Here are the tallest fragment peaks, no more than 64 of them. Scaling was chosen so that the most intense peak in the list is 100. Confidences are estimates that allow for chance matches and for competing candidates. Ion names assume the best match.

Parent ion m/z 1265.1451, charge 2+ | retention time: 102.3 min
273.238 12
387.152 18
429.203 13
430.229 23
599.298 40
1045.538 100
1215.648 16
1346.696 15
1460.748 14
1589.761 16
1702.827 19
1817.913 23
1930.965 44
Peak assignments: y4 at 430.23 | y9 at 1045.54 | y11 +GL at 1215.65 | y12 +M at 1346.70 | y13 +N at 1460.75 | y14 +E at 1589.76 | y15 +L at 1702.83 | y16 +D at 1817.91 | y17 +I at 1930.97 | b4 at 429.20 | b6 +AV at 599.30
Potential peptides:
1) EAIDAVIDLENMGLPFNRTPEGK [0.90]
Molecular formula: C110H177N29O37S | Calculated mass: 2528.2581 Da | Observed mass: 2528.276 Da | Order taken from the database: E1-D4, A5-V6, G13-L14, P15-T19, P20-K23

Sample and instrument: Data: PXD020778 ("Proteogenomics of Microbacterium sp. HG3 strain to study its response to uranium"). Species sampled: Microbacterium sp. Recorded for this sample: strain: HG3. For digestion, trypsin was used. The mass spectrometer used for acquisition was Q Exactive HF.